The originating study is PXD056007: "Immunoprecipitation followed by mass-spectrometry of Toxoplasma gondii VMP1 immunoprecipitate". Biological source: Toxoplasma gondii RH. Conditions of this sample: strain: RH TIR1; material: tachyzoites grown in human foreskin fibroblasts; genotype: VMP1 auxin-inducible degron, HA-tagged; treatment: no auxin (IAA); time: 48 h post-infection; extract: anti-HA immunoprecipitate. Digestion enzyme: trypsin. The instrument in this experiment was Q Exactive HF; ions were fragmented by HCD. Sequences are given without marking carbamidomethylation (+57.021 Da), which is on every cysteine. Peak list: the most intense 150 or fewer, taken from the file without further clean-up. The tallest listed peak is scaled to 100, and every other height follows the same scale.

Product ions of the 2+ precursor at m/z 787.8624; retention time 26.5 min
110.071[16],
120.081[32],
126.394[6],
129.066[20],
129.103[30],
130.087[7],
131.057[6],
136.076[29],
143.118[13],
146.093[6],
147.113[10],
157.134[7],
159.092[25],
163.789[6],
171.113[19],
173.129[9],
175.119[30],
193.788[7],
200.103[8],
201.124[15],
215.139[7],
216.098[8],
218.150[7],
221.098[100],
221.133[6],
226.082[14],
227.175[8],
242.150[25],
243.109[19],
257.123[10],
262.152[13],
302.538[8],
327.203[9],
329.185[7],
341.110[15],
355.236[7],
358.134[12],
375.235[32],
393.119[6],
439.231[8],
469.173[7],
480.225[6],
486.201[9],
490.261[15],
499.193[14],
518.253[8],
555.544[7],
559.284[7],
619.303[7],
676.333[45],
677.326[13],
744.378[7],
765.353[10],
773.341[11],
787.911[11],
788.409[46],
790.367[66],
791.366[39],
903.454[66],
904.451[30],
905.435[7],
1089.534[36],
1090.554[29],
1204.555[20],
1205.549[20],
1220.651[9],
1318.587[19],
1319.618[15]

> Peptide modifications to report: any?
The answer is no.

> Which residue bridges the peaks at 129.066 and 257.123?
gap=128.057; residue=glutamine (Q); residue mass=128.059

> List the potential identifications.
1) GAQNDWLNGEDLSR 0.99

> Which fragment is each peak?
b2 = 129.066, immonium W = 159.092, int(LS-CO) = 173.129, y1 = 175.119, int(AQ) = 200.103, int(LS) = 201.124, int(QN) = 243.109, b3 = 257.123, y2 = 262.152, int(QND) = 358.134, y3 = 375.235, b5-NH3 = 469.173, b5 = 486.201, y4 = 490.261, y5 = 619.303, y6 = 676.333, y7-NH3 = 773.341, y7 = 790.367, y7 M+1 = 791.366, y8 = 903.454, y8 M+1 = 904.451, y9 = 1089.534, y10 = 1204.555, y10 M+1 = 1205.549, y11 = 1318.587

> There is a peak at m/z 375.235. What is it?
It is y3 at m/z 375.235: the last 3 residues (LSR), charge 1+.

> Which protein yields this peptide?
SRS29A (BN1205_022090, B9Q4G2), residues 132 to 145.